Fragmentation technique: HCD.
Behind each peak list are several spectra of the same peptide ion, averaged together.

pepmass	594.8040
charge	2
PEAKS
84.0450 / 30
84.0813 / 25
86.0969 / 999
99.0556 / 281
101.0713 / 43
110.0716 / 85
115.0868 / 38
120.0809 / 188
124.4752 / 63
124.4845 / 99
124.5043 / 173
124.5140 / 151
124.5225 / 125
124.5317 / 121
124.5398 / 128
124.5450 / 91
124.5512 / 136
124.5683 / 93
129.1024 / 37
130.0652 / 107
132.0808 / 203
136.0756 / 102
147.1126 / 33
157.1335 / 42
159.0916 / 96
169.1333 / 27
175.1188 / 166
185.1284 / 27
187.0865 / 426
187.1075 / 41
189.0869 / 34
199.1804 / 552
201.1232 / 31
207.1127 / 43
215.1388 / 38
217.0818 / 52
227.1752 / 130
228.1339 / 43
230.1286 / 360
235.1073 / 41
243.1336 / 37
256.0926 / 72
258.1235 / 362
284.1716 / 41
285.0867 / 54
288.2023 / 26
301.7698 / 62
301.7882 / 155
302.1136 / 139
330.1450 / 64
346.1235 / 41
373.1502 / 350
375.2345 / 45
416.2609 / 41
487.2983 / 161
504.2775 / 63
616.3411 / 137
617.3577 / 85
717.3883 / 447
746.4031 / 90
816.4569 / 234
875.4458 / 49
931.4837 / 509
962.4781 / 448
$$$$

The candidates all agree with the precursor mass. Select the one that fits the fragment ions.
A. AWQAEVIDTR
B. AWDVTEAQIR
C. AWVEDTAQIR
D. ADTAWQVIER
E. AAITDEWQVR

Pick B, AWDVTEAQIR. Looking at matched b and y ions, we get 4 for A, 10 for B, 6 for C, 1 for D and 2 for E.

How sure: almost certain
Fragment annotation:
imm. E-H2O 84.05
imm. L/I 86.10
imm. Q 101.07
imm. W 159.09
y1 175.12
internal-VT 201.12
a2 230.13
b2 258.12
y2 288.20
internal-WD 302.11
b3 373.15
y3 416.26
y4 487.30
y5 616.34
y6 717.39
y7 816.46
y8 931.48